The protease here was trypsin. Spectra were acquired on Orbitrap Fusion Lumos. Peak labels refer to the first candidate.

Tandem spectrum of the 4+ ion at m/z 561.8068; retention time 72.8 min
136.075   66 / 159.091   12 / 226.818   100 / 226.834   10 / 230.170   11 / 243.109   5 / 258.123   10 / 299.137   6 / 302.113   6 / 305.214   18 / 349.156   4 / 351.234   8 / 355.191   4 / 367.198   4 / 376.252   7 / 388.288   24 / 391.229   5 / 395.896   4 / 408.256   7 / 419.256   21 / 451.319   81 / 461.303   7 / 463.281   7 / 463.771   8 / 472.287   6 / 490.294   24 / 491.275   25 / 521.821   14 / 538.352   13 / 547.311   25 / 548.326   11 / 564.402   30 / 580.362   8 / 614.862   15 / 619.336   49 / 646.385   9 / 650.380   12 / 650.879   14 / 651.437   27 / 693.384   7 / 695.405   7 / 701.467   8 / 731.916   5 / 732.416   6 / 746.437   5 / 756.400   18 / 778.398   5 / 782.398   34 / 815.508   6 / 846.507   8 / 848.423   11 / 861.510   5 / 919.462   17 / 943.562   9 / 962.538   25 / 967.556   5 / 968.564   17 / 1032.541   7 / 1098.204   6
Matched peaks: y1 451.319, y2 564.402, y3 701.467, y3 2+ 351.234, y4 815.508, y4 2+ 408.256, y5 943.562, y5 2+ 472.287, y6 2+ 521.821, y7 2+ 614.862, y8 2+ 650.380, y9 2+ 731.916, b1 419.256, b2 490.294, b3 619.336, b4 782.398, y5-NH3 2+ 463.771, int. QN 243.109, int. AW 258.123, immonium Y 136.075, immonium W 159.091, whole tag 305.214, y8 2+ isotope 650.879, y9 2+ isotope 732.416
Candidate peptides: {"[TMTpro]-NAEYYAWVQNHLK[TMTpro]": 0.99}
Chemical formula: C92[13C]14H156N22[15N]4O27
Calculated mass: 2243.1984 Da
Precursor error: -0.2 ppm
Backbone bonds with an ion: 12 of 12
Residues the ladder does not order: none